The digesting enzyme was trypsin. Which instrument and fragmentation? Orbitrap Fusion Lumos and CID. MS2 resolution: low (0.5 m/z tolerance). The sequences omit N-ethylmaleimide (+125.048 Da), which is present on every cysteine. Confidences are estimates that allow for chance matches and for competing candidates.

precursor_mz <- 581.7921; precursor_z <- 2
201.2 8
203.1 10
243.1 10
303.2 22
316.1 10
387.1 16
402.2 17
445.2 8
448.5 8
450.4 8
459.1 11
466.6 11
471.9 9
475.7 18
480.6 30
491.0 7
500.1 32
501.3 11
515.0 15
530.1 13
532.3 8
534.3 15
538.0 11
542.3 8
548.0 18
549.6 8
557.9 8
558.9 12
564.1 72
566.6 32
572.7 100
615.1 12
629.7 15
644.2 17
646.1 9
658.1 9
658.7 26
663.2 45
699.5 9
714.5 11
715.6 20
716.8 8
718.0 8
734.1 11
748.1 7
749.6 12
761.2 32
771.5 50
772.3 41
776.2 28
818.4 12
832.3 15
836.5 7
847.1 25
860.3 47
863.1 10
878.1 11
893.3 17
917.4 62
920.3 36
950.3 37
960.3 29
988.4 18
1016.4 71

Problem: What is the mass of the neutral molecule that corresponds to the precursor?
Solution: 1161.570 Da. Working: subtract the proton mass 1.00728 from the m/z, then multiply by 2.

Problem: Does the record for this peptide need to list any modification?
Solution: The answer is no.

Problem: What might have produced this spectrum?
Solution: AMIALDGTENK
How sure: 99%
Lower-ranked matches: n/a

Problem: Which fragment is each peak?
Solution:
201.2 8 unknown
203.1 10 b2
243.1 10 unknown
303.2 22 unknown
316.1 10 b3
387.1 16 b4
402.2 17 unknown
445.2 8 unknown
448.5 8 unknown
450.4 8 unknown
459.1 11 unknown
466.6 11 unknown
471.9 9 unknown
475.7 18 unknown
480.6 30 y9++
491.0 7 y4
500.1 32 b5
501.3 11 b5 isotope
515.0 15 unknown
530.1 13 y5-H2O
532.3 8 unknown
534.3 15 unknown
538.0 11 unknown
542.3 8 unknown
548.0 18 y5
549.6 8 unknown
557.9 8 unknown
558.9 12 unknown
564.1 72 unknown
566.6 32 unknown
572.7 100 prec-H2O++
615.1 12 b6
629.7 15 unknown
644.2 17 a7
646.1 9 y6-NH3
658.1 9 unknown
658.7 26 unknown
663.2 45 y6
699.5 9 unknown
714.5 11 unknown
715.6 20 unknown
716.8 8 unknown
718.0 8 unknown
734.1 11 unknown
748.1 7 unknown
749.6 12 unknown
761.2 32 unknown
771.5 50 unknown
772.3 41 unknown
776.2 28 y7
818.4 12 unknown
832.3 15 unknown
836.5 7 unknown
847.1 25 unknown
860.3 47 unknown
863.1 10 unknown
878.1 11 unknown
893.3 17 unknown
917.4 62 unknown
920.3 36 unknown
950.3 37 unknown
960.3 29 y9
988.4 18 unknown
1016.4 71 b10